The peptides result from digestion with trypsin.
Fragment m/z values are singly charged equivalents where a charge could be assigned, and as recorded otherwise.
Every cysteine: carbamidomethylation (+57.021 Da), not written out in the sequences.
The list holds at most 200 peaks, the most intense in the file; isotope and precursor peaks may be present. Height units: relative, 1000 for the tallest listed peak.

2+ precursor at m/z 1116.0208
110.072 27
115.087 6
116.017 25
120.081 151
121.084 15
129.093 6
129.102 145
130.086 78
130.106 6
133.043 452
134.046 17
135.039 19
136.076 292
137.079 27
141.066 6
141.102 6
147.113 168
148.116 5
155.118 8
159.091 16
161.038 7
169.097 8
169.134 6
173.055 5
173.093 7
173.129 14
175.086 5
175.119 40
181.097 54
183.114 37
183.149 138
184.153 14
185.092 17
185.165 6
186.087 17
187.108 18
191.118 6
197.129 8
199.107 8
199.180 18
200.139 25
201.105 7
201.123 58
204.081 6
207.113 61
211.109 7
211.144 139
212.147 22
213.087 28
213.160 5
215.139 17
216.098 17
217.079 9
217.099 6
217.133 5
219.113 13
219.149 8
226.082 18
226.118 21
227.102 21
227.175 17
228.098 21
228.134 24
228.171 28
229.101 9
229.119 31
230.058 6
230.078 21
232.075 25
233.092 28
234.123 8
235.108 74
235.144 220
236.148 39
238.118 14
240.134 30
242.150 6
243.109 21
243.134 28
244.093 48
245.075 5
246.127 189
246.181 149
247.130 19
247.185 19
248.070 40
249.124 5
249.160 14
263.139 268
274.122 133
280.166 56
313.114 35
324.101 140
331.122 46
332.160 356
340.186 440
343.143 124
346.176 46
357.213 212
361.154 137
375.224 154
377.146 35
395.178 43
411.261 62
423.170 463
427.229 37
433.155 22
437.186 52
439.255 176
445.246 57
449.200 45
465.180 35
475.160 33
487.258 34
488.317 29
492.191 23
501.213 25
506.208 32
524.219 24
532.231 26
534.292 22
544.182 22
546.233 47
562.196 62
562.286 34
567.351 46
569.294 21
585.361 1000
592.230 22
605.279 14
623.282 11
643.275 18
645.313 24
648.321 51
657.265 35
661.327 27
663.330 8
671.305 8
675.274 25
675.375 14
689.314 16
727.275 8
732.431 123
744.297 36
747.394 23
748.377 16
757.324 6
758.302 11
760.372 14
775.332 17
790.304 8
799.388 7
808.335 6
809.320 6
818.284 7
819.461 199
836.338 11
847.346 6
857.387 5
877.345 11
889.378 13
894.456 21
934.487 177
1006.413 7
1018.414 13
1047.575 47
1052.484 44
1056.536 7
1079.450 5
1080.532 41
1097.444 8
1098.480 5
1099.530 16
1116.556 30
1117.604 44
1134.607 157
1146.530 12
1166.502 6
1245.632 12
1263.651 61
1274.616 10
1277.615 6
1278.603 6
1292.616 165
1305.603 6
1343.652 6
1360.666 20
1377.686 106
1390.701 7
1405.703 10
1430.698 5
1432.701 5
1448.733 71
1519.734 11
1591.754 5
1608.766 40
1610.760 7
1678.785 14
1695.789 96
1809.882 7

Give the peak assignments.
120.08 imm F | 121.08 imm F isotope | 129.10 y1-H2O | 130.09 y1-NH3 | 130.11 y1-H2O isotope | 133.04 imm C(cam) | 134.05 imm C(cam) isotope | 136.08 imm Y | 137.08 imm Y isotope | 147.11 y1 | 148.12 y1 isotope | 173.13 LS-CO internal | 183.11 LS-H2O internal | 183.15 PI-CO internal | 184.15 PI-CO internal isotope | 186.09 AN internal | 201.12 LS internal | 204.08 CA-CO internal | 207.11 SF-CO internal | 211.14 PI internal | 212.15 PI internal isotope | 215.14 IE-CO internal | 216.10 NE-CO internal | 217.10 SF-H2O internal | 226.08 NE-H2O internal | 228.17 y2-H2O | 229.12 ID internal | 230.06 SC-H2O internal | 232.08 CA internal | 235.11 SF internal | 235.14 a2 | 236.15 a2 isotope | 243.13 IE internal | 244.09 NE internal | 246.13 CL-CO internal | 246.18 y2 | 247.13 CL-CO internal isotope | 247.19 y2 isotope | 248.07 SC internal | 263.14 b2 | 274.12 CL internal | 324.10 YC internal | 332.16 SFP internal | 340.19 PIE internal | 343.14 CLS-H2O internal | 357.21 y3-H2O | 361.15 CLS internal | 375.22 y3 | 395.18 a3 | 423.17 b3 | 437.19 YCL internal | 439.26 PIEV internal | 445.25 SFPI internal | 475.16 CANE internal | 487.26 FPIE internal | 524.22 YCLS internal | 567.35 y5-H2O | 585.36 y5 | 605.28 b5-H2O | 623.28 b5 | 732.43 y6 | 819.46 y7 | 836.34 b7-H2O | 934.49 y8 | 1047.58 y9 | 1097.44 b9 | 1134.61 y10 | 1245.63 y11-H2O | 1263.65 y11 | 1360.67 y12-NH3 | 1377.69 y12 | 1448.73 y13 | 1608.77 y14 | 1678.79 y15-NH3 | 1695.79 y15

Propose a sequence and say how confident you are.
* VYCLSCANESIDSFPIEVK [very strong, 99%]

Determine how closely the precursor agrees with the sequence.
We calculate m/z 1116.0216, so the error is -0.7 ppm.